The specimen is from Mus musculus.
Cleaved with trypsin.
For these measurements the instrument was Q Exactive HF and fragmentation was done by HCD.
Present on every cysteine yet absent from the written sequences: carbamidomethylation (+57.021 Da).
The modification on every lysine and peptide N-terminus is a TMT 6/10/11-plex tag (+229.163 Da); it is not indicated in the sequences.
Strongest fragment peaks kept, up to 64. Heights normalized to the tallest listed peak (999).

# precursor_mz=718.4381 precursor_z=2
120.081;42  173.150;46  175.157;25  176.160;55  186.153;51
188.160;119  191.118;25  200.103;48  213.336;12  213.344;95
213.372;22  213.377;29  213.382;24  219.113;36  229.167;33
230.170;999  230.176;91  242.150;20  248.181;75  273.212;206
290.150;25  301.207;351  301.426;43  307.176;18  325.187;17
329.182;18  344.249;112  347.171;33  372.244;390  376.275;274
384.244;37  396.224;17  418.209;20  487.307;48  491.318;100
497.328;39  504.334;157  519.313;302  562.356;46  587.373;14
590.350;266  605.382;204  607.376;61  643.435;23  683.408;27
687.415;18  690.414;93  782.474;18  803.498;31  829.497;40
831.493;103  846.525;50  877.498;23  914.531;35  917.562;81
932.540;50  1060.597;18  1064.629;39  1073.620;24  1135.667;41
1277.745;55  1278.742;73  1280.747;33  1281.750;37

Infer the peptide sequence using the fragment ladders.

From precursor m/z 718.4381 and charge 2+, the neutral mass comes to 1434.862 Da.

y fragments, read from the C-terminus, starting with one water and one proton (19.018):
y1 376.275: +357.257 = K(+229.16)
y2 504.334: +128.059 = Q
y3 605.382: +101.048 = T
y5 846.525: +241.143 = perhaps L/I + Q (order unknown)
y6 917.562: +71.037 = A
y7 1064.629: +147.067 = F
y8 1135.667: +71.038 = A
MH+ exceeds the last y ion by 300.20, corresponding to A with the terminal +229.16

b series, read from the N-terminus, starting from a proton (1.007):
b1 301.207: +300.200 = A with the terminal +229.16
b2 372.244: +71.037 = A
b3 519.313: +147.069 = F
b4 590.350: +71.037 = A
b6 831.493: +241.143 = perhaps L/I + Q (order unknown)
b7 932.540: +101.047 = T
b8 1060.597: +128.057 = Q
How far from the last b ion to MH+ minus water? 357.26 = K(+229.16)

Putting the steps together: AAFA{241.143}TQK. This is not a full sequence.

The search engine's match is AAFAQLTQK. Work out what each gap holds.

Gap 241.143 -> QL (241.143)
Peptide mass: 1434.860 Da (calculated).

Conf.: secure
Peaks accounted for: 120.08 Imm-F | 191.12 int. AF-CO | 200.10 int. AQ | 219.11 int. AF | 230.17 cleaved tag | 242.15 int. QL | 273.21 a1 | 290.15 int. AFA | 301.21 b1 | 344.25 a2 | 347.17 int. FAQ | 372.24 b2 | 376.28 y1 | 418.21 int. AFAQ | 487.31 y2-NH3 | 491.32 a3 | 504.33 y2 | 519.31 b3 | 562.36 a4 | 587.37 y3-H2O | 590.35 b4 | 605.38 y3 | 803.50 a6 | 829.50 y5-NH3 | 831.49 b6 | 846.53 y5 | 914.53 b7-H2O | 917.56 y6 | 932.54 b7 | 1060.60 b8 | 1064.63 y7 | 1135.67 y8